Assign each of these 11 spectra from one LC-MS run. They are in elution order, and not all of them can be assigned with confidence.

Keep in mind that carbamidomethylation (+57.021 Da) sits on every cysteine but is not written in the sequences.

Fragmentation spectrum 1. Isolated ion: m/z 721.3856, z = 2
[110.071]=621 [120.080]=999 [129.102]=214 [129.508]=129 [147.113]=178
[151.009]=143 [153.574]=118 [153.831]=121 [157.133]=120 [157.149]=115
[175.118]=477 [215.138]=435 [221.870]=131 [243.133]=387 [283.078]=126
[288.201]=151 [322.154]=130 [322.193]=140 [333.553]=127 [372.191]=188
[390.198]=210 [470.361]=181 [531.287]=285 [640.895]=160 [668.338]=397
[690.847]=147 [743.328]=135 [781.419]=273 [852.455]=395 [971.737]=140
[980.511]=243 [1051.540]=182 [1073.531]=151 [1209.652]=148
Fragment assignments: 175.12 = y1 +R, 531.29 = y5, 668.34 = y6 +H, 781.42 = y7 +I, 852.46 = y8 +A, 980.51 = y9 +Q, 1051.54 = y10 +A, 243.13 = b2 +EL, 390.20 = b3 +F, 372.19 = b3-H2O, 215.14 = a2, 110.07 = imm(H), 120.08 = imm(F)
ID: ELFAQAIHATSPR isolated at M+1 [99%]
Mods: none
Chemical formula: C64H101N19O19
Bonds covered: 8 of 12
Source protein: Sigma-54 dependent DNA-binding response regulator (NITMOv2_0987, A0A0K2G992)
Observed mass: 1440.757 Da (M+1 peak)
Order not fixed by the main ion series: E1-L2, A9-P12

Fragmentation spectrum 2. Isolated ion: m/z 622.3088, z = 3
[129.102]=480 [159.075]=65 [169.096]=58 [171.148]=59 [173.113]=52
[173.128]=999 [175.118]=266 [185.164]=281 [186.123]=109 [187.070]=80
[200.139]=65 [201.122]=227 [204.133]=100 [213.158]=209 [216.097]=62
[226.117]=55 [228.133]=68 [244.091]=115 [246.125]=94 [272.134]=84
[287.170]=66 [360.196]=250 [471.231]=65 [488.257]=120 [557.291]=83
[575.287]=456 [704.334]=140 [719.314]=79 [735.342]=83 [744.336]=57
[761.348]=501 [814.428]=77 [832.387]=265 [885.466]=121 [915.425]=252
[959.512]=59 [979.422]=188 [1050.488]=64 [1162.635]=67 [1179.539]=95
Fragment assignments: 175.12 = y1 +R, 360.20 = y3 +AN, 488.26 = y4 +Q, 575.29 = y5 +S, 704.33 = y6 +E, 761.35 = y7 +G, 832.39 = y8 +A, 1050.49 = y10 +AF, 1179.54 = y11 +E, 201.12 = b2 +SL, 557.29 = b5 +ENL, 814.43 = b7 +KE, 885.47 = b8 +A, 272.13 = y2-NH3, 471.23 = y4-NH3, 744.34 = y7-NH3, 173.13 = a2, 159.08 = int GE-CO, 187.07 = int GE, 200.14 = int NL-CO, 216.10 = int SQ, 228.13 = int NL, 244.09 = int EN
ID: SLENLKEAFAGESQANR isolated at M+1 [99%]
Mods: none
Chemical formula: C78H126N24O29
Bonds covered: 12 of 16
Source protein: Rubrerythrin (rbr, A0A0K2GF07)
Observed mass: 1863.905 Da (M+1 peak)
Order not fixed by the main ion series: S1-L2, E3-L5, A15-N16

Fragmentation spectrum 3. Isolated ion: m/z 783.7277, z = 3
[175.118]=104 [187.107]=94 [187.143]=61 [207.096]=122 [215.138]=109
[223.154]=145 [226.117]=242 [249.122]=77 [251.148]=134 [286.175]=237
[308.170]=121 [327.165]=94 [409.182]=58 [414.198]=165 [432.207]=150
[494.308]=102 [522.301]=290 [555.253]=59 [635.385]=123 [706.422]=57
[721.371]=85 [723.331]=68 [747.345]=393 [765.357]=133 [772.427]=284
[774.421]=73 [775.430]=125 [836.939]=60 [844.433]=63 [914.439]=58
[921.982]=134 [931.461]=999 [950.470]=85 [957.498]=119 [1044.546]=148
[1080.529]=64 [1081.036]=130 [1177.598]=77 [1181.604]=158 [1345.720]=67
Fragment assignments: 175.12 = y1 +R, 706.42 = y6, 775.43 = y14++, 1080.53 = y19++, 187.11 = b2 +SV, 1081.04 = y19++ isotope
ID: SVSCAYEPARPAVHDISFLAR isolated at M+3 [60%]; alternatively something else [40%]
Observed mass: 2348.161 Da (M+3 peak)

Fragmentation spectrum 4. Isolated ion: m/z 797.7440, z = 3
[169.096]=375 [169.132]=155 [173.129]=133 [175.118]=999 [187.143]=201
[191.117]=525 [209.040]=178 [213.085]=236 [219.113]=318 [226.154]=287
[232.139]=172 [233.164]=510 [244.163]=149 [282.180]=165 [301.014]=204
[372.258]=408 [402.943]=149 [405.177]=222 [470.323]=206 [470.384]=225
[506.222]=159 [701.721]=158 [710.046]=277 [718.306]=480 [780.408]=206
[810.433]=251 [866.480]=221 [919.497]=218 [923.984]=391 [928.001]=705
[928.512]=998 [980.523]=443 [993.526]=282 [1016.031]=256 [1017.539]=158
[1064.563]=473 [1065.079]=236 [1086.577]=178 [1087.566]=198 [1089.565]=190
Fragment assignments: 175.12 = y1 +R, 780.41 = y13++, 928.00 = y16++ +PVV, 993.53 = y17++ +M, 1086.58 = y19++ +AD, 219.11 = b2 +AF, 405.18 = b4 +AD, 919.50 = y16-NH3++, 191.12 = a2
ID: AFADMPVVFLTAHSDRDTLKR isolated at M+1 [90%]
Mods: none
Chemical formula: C106H168N30O31S
Bonds covered: 5 of 20
Source protein: Putative Histidine kinase family (NITMOv2_2701, A0A0K2GER9)
Observed mass: 2390.210 Da (M+1 peak)
Order not fixed by the main ion series: A1-F2, A3-D4, P6-V8, F9-K20

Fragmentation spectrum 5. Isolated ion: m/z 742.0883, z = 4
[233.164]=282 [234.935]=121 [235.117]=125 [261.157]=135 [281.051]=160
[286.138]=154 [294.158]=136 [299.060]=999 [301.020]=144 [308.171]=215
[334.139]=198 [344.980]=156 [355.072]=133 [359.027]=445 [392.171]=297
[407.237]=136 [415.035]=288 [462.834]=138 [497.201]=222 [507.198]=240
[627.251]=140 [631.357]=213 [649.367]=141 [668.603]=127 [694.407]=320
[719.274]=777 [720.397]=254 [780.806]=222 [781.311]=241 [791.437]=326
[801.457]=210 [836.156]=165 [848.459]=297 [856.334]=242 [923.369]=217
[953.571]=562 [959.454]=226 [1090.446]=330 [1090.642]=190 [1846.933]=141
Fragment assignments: 392.17 = y3 +GCR, 507.20 = y4 +D, 719.27 = y6 +PD, 856.33 = y7 +H, 497.20 = y8++ +H, 1090.45 = y9 +P, 780.81 = y12++ +YFC, 923.37 = y15++ +DGI, 308.17 = b3 +LGH, 407.24 = b4 +V, 649.37 = b6 +LE, 720.40 = b7 +A, 791.44 = b8 +A, 848.46 = b9 +G, 631.36 = b6-H2O, 235.12 = int PH, 286.14 = int LDG, 294.16 = int GHV, 781.31 = y12++ isotope
ID: LGHVLEAAGASLDGIYFCPHHPDDGCR isolated at M+1 [99%]
Mods: only the fixed ones
Chemical formula: C128H190N38O40S2
Bonds covered: 14 of 26
Source protein: lipopolysaccharide heptosyltransferase II (gmhB, A0A0K2GGF9)
Observed mass: 2964.324 Da (M+1 peak)
Order not fixed by the main ion series: L1-H3, L5-E6, A10-L12, D13-I15, Y16-C18, P22-D23, G25-R27

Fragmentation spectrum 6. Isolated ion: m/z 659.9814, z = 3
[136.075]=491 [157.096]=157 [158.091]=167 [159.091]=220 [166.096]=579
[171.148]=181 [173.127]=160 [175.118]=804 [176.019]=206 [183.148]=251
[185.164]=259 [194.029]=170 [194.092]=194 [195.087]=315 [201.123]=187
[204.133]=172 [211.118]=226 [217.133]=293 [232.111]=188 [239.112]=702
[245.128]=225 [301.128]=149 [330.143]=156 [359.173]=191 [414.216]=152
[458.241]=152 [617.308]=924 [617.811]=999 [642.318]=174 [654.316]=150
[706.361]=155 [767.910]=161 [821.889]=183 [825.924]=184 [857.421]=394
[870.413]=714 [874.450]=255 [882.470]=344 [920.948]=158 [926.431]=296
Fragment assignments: 175.12 = y1 +R, 857.42 = y6, 617.31 = y9++ +GYR, 821.89 = y12++ +FFN(deam), 870.41 = y13++ +P, 239.11 = b2 +HT, 158.09 = y1-NH3, 211.12 = a2, 217.13 = int PF-CO, 245.13 = int PF, 136.08 = imm(Y), 617.81 = y9++ isotope
ID: HTPFFN(deam)GYRPQFYFR [40%]; alternatively something else [60%]
Observed mass: 1976.922 Da

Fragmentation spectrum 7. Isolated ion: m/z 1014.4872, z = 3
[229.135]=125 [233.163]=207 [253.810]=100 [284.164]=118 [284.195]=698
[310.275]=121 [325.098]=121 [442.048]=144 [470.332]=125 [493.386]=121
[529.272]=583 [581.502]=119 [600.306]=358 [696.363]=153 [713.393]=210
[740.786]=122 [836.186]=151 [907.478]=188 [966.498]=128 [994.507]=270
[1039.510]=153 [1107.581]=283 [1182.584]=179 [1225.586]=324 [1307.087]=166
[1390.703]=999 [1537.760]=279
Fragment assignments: 529.27 = y5, 600.31 = y6 +A, 713.39 = y7 +L, 907.48 = y9 +GH, 994.51 = y10 +S, 1107.58 = y11 +L, 1390.70 = y14 +PAD, 1537.76 = y15 +F, 284.20 = b3 +AVL, 696.36 = y7-NH3
ID: AVLFCSGETLEASHFPADLSGHLAPAADR isolated at M+2 [90%]
Mods: only the fixed ones
Chemical formula: C133H203N37O43S
Bonds covered: 9 of 28
Source protein: Sigma-54 dependent transcriptional regulator (NITMOv2_3257, A0A0K2GG98)
Observed mass: 3040.440 Da (M+2 peak)
Order not fixed by the main ion series: A1-L3, F4-H14, P16-D18, G21-H22, P25-R29

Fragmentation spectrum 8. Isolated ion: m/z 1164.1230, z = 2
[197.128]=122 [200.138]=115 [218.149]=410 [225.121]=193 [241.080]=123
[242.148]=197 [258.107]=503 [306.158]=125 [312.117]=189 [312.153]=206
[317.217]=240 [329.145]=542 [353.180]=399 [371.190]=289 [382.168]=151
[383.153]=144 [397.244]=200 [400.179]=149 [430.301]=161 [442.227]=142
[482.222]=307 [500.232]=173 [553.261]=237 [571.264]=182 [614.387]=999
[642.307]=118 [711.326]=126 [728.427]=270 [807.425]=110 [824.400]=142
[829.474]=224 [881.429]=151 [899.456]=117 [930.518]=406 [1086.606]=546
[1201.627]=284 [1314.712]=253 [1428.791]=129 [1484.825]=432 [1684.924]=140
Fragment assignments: 218.15 = y2 +AK, 317.22 = y3 +V, 430.30 = y4 +L, 614.39 = y6 +PS, 728.43 = y7 +N, 829.47 = y8 +T, 930.52 = y9 +T, 1086.61 = y11 +GV, 1201.63 = y12 +D, 1314.71 = y13 +L, 1484.83 = y15 +GL, 1684.92 = y17 +SL, 371.19 = b3 +EIQ, 500.23 = b4 +E, 571.26 = b5 +A, 642.31 = b6 +A, 200.14 = y2-H2O, 225.12 = b2-H2O, 353.18 = b3-H2O, 482.22 = b4-H2O, 553.26 = b5-H2O, 711.33 = b7-H2O, 824.40 = b8-H2O, 881.43 = b9-H2O, 242.15 = int IQ, 258.11 = int QE, 329.15 = int QEA, 397.24 = int PSLV, 400.18 = int QEAA, 442.23 = int IQEA
ID: EIQEAASLGLLDGVTTNPSLVAK isolated at M+1 [99%]
Mods: none
Chemical formula: C101H172N26O36
Bonds covered: 15 of 22
Source protein: Probable transaldolase (tal, A0A0K2G788)
Observed mass: 2326.231 Da (M+1 peak)
Order not fixed by the main ion series: E1-Q3, S7-L8, G9-L10, G13-V14, P18-S19, A22-K23

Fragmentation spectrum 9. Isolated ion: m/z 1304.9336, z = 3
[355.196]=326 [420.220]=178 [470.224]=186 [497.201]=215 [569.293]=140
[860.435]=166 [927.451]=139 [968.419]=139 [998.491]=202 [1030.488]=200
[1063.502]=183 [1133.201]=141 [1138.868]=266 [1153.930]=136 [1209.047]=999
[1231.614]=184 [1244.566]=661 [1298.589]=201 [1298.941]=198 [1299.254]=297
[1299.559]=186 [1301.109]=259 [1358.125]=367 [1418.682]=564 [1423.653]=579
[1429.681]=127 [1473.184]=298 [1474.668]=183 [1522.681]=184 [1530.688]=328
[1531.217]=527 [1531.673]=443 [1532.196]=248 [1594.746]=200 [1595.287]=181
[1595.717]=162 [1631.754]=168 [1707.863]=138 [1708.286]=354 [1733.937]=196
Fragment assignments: 420.22 = y4, 860.44 = y8, 1418.68 = y13, 1030.49 = y19++, 1209.05 = y22++ +PME, 1244.57 = y23++ +A, 1301.11 = y24++ +L, 1358.13 = y25++ +N, 1473.18 = y27++ +VM, 1530.69 = y28++ +D, 1594.75 = y29++ +K, 497.20 = b4, 1423.65 = b12, 1298.59 = precursor-NH3+++, 355.20 = int PEK, 470.22 = int DPEK, 569.29 = int PEKDV
ID: FSFDPEKDVMNLAPMESGERPDTSPICPITEASSR isolated at M+2 [90%]
Mods: only the fixed ones
Chemical formula: C166H260N44O59S3
Bonds covered: 12 of 34
Source protein: YncE family protein (NITMOv2_4499, A0A0K2GIT7)
Observed mass: 3911.779 Da (M+2 peak)
Order not fixed by the main ion series: F1-D4, P5-E6, V9-M10, P14-E16, S17-D22, T23-C27, P28-E31, A32-R35

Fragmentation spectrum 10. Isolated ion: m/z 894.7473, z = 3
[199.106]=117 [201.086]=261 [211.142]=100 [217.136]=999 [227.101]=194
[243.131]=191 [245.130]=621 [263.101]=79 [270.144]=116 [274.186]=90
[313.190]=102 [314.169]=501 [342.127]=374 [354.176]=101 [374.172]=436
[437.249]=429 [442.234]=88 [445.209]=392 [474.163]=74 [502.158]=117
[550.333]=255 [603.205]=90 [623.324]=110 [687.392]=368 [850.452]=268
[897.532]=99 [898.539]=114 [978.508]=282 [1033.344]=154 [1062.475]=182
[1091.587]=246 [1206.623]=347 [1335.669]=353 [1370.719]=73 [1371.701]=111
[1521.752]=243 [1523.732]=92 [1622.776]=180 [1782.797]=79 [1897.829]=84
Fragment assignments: 274.19 = y2 +VR, 437.25 = y3 +Y, 550.33 = y4 +I, 687.39 = y5 +H, 850.45 = y6 +Y, 978.51 = y7 +Q, 1091.59 = y8 +I, 1206.62 = y9 +D, 1335.67 = y10 +E, 1521.75 = y11 +W, 1622.78 = y12 +T, 1782.80 = y13 +C, 1897.83 = y14 +D, 1062.48 = y16++ +PE, 245.13 = b2 +ML, 374.17 = b3 +E, 445.21 = b4 +A, 217.14 = a2, 199.11 = int PE-CO, 201.09 = int EA, 211.14 = int LP, 227.10 = int PE, 243.13 = int LE, 314.17 = int LEA, 342.13 = int PED, 502.16 = int PEDC, 603.21 = int PEDCT
ID: MLEALPEDCTWEDIQYHIYVR isolated at M+1 [99%]
Mods: only the fixed ones
Chemical formula: C120H177N29O37S2
Bonds covered: 17 of 20
Source protein: Uncharacterized protein (NITMOv2_1311, A0A0K2GA38)
Observed mass: 2681.220 Da (M+1 peak)
Order not fixed by the main ion series: M1-L2, P6-E7, V20-R21

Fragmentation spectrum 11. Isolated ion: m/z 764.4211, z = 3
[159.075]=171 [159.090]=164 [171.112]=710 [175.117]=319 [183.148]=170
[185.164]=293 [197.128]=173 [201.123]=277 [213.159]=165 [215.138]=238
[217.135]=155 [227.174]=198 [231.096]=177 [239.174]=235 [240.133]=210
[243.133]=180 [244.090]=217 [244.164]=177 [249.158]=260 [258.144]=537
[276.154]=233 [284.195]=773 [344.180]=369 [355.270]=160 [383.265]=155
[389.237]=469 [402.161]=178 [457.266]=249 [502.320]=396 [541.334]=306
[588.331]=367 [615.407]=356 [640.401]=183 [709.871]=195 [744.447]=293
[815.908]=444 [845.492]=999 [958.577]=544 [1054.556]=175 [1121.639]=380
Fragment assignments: 276.15 = y2 +EK, 389.24 = y3 +L, 502.32 = y4 +L, 615.41 = y5 +L, 744.45 = y6 +E, 845.49 = y7 +T, 958.58 = y8 +L, 1121.64 = y9 +Y, 171.11 = b2 +VA, 284.20 = b3 +L, 383.27 = b4 +V, 541.33 = b6 +TG, 640.40 = b7 +V, 258.14 = y2-H2O, 588.33 = y10-NH3++, 355.27 = a4, 159.08 = int TG, 185.16 = int LV-CO, 197.13 = int LT-H2O, 201.12 = int VT, 213.16 = int LV, 215.14 = int LT, 227.17 = int LL, 231.10 = int TE, 243.13 = int EL, 244.09 = int QD, 344.18 = int LTE, 402.16 = int TGQD, 457.27 = int LTEL
ID: VALVTGVTGQDGAYLTELLLEK isolated at M+1 [99%]
Mods: none
Chemical formula: C103H172N24O34
Bonds covered: 13 of 21
Source protein: GDP-mannose 4,6-dehydratase (gmd, A0A0K2GG40)
Observed mass: 2290.241 Da (M+1 peak)
Order not fixed by the main ion series: V1-A2, T5-G6, T8-A13, E21-K22

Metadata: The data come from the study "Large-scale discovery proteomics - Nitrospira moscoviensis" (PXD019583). The biological source of the sample is Nitrospira moscoviensis. The sample: run type: fraction series; strain: M-1; genome: NZ_CP011801.1; material: cells; medium: NOB mineral salts medium with nitrite; setting: membrane bioreactor, steady state; extract: soluble protein fraction, high pH reversed-phase fractionated; fraction: high pH fraction 6. Protein digestion was performed with trypsin. These spectra were measured on Q Exactive.